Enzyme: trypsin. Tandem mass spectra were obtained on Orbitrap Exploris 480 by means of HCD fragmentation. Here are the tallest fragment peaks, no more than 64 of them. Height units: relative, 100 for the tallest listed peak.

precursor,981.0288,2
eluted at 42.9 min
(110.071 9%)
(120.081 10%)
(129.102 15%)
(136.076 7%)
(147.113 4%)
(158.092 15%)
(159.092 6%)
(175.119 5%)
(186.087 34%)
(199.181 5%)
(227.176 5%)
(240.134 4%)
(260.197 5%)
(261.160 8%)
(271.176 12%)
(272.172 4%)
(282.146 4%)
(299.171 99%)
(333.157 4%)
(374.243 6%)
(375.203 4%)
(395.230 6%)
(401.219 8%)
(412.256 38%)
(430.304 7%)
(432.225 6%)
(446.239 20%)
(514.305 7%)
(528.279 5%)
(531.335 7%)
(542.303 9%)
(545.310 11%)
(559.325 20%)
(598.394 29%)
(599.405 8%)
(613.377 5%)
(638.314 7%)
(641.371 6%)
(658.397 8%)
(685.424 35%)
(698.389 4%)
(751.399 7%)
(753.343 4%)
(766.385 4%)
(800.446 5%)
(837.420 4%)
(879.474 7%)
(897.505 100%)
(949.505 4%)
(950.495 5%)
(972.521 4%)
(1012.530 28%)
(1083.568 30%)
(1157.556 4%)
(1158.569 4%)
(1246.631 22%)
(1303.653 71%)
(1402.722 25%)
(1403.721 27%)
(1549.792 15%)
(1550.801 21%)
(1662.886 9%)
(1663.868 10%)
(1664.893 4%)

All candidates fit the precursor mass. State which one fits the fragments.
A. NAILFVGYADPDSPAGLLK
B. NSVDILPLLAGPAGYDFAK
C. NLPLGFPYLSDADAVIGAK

Answer A: NAILFVGYADPDSPAGLLK. Match counts for b and y ions: 19 for A, 1 for B and 1 for C.

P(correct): 0.99
Fragment assignments:
120.081  imm. F
129.102  y1-H2O
136.076  imm. Y
147.113  y1
158.092  a2
186.087  b2
199.181  internal-IL-CO
227.176  internal-IL
260.197  y2
261.160  internal-LF
271.176  a3
282.146  b3-NH3
299.171  b3
374.243  internal-ILF
395.230  b4-NH3
412.256  b4
430.304  y4
542.303  b5-NH3
559.325  b5
598.394  y6
641.371  b6-NH3
658.397  b6
685.424  y7
698.389  b7-NH3
800.446  y8
879.474  y17-H2O²⁺
897.505  y9
1012.530  y10
1083.568  y11
1246.631  y12
1303.653  y13
1402.722  y14
1403.721  y14 13C
1549.792  y15
1550.801  y15 13C
1662.886  y16